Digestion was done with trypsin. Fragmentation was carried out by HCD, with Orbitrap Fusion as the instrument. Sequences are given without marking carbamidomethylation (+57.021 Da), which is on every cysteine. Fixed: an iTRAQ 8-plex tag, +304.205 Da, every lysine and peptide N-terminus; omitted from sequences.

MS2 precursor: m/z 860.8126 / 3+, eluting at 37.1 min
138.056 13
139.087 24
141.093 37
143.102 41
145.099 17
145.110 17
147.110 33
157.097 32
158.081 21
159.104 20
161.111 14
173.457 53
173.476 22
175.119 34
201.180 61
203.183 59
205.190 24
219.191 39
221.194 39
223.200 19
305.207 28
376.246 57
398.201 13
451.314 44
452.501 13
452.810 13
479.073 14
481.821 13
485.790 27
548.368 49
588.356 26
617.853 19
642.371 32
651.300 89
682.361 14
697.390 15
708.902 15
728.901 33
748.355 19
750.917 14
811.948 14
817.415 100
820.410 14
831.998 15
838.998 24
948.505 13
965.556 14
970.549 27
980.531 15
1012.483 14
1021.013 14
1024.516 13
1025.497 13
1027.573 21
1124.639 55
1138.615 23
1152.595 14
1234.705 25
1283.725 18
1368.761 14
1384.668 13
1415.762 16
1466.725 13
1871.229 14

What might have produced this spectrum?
{"ACDPIYKPGPPNNPK": "99%"}

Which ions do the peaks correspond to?
651.300 → b3
376.246 → b1
1124.639 → y8
548.368 → y2
451.314 → y1
728.901 → b7²⁺
970.549 → y6
485.790 → y6²⁺
1027.573 → y7
748.355 → b4
965.556 → y12²⁺
1024.516 → b6

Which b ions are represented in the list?
b1, b3, b4, b6 and b7.

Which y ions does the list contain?
y1, y2, y6, y7, y8 and y12.

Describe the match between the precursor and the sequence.
theoretical_mz=860.8172; error=-5.4 ppm.